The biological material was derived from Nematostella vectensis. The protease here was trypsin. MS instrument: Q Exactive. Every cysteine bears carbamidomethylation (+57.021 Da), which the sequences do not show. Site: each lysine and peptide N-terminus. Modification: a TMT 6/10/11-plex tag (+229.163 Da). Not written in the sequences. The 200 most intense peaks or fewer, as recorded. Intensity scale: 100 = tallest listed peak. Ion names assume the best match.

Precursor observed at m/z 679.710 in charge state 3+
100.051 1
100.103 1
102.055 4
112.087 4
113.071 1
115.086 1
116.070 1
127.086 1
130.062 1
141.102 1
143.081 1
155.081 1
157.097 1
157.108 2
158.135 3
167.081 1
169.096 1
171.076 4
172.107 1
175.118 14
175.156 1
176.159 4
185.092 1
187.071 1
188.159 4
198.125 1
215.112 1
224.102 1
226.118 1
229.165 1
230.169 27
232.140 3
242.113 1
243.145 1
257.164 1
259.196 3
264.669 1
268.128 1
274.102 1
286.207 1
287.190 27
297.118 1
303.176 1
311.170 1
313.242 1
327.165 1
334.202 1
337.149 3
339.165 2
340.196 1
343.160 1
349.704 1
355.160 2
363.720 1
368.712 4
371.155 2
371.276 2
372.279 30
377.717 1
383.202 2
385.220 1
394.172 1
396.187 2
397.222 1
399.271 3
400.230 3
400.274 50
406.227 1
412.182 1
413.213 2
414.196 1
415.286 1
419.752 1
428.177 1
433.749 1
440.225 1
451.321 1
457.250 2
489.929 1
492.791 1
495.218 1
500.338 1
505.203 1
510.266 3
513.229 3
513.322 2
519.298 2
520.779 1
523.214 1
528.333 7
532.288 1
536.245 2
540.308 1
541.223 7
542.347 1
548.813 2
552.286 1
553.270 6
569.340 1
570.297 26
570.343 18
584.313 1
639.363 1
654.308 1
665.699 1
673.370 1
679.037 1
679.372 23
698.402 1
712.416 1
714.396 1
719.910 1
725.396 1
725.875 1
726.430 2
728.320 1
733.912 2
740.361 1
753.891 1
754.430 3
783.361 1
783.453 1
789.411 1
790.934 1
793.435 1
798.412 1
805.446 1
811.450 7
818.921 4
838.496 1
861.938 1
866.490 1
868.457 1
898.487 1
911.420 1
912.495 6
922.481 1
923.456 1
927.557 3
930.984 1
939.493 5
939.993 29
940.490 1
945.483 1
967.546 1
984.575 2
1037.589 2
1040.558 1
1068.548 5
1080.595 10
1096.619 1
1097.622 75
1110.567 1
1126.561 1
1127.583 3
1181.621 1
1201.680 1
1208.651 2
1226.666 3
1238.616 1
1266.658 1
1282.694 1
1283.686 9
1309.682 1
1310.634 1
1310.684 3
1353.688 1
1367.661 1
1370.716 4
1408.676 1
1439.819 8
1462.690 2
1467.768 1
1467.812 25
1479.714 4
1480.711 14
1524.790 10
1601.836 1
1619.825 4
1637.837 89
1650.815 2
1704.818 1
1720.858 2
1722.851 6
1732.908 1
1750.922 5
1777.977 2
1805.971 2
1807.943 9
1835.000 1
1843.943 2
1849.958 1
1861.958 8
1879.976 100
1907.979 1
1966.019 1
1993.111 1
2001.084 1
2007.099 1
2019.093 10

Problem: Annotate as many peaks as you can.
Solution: y1 at 175.118; y2 at 232.140; y3 at 303.176; y4 at 400.230; y5 at 457.250; y6 at 570.297; y7 at 927.557; y8 at 984.575; y8++ at 492.791; y9 at 1097.622; y10 at 1226.666; y11 at 1283.686; y12 at 1370.716; y13 at 1467.768; y14 at 1524.790; y15 at 1637.837; y16 at 1750.922; y16+++ at 584.313; b1 at 287.190; b2 at 400.274; b3 at 513.322; b4 at 570.343; b6 at 754.430; b7 at 811.450; b10 at 1110.567; b11 at 1467.812; b12++ at 790.934; b15 at 1805.971; y1-H2O at 157.108; y2-NH3 at 215.112; y4-NH3 at 383.202; y5-NH3 at 440.225; y6-NH3 at 553.270; y8-NH3 at 967.546; y9-NH3 at 1080.595; y10-H2O at 1208.651; y11-NH3 at 1266.658; y12-NH3 at 1353.688; y13-NH3++ at 725.875; y14-H2O++ at 753.891; y15-H2O at 1619.825; y16-H2O at 1732.908; b7-H2O at 793.435; b8-H2O at 922.481; a1 at 259.196; a2 at 372.279; a4 at 542.347; a6 at 726.430; a7 at 783.453; a11 at 1439.819; a15 at 1777.977; int. GP-CO at 127.086; int. PA-CO at 141.102; int. P[Oxidation]G-CO at 143.081; int. GP at 155.081; int. PS-CO at 157.097; int. PS-H2O at 167.081; int. PA at 169.096; int. P[Oxidation]G at 171.076; int. PS at 185.092; int. GE at 187.071; int. GPS-H2O at 224.102; int. GPA at 226.118; int. GPS at 242.113; int. P[Oxidation]GP at 268.128; int. SGE at 274.102; int. P[Oxidation]GPA at 339.165; int. P[Oxidation]GPS at 355.160; int. PSGE at 371.155; int. P[Oxidation]GPAG at 396.187; int. P[Oxidation]GPSG at 412.182; int. GK at 415.286; int. P[Oxidation]GK at 528.333; int. P[Oxidation]GPSGE at 541.223; int. P[Oxidation]GKP[Oxidation]G at 698.402; imm. E at 102.055; imm. R-NH3 at 112.087; cleaved tag at 230.169

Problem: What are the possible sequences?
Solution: GLP[Oxidation]GPSGEP[Oxidation]GKP[Oxidation]GPAGR - 90%